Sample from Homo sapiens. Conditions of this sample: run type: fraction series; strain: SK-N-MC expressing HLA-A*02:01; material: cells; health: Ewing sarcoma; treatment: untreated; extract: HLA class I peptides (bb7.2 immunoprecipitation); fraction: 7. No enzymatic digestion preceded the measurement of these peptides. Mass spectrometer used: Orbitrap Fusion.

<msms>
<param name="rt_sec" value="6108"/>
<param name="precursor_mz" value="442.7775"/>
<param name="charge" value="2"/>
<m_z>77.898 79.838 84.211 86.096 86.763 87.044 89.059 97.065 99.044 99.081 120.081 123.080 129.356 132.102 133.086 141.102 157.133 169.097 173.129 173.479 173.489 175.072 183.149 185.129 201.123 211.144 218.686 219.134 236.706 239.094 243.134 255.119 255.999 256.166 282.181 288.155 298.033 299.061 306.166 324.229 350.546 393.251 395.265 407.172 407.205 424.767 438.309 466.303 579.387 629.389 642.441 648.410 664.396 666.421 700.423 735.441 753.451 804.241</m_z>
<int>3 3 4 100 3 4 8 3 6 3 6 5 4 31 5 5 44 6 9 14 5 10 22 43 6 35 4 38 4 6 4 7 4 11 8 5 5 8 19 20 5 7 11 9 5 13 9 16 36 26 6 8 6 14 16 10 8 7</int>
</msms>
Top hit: ALAPLLSSL (very strong)
Modifications: none
Formula: C41H73N9O12
Theoretical neutral mass: 883.5379 Da
Bond coverage: 6 of 8
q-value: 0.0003
Order not fixed by the main ion series: A1-L2, P4-L5
Fragment matches: y1 (132.102), y2 (219.134), y3 (306.166), y6 (629.389), y7 (700.423), b2 (185.129), b3 (256.166), b5 (466.303), b6 (579.387), b7 (666.421), b8 (753.451), y2-H2O (201.123), y3-H2O (288.155), b7-H2O (648.410), b8-H2O (735.441), a2 (157.133), a5 (438.309), int(AP-CO) (141.102), int(AP) (169.097), int(SS) (175.072), int(PL-CO) (183.149), int(PL) (211.144), int(LAP) (282.181), int(PLL) (324.229), int(LAPL) (395.265), L/I immonium (86.096)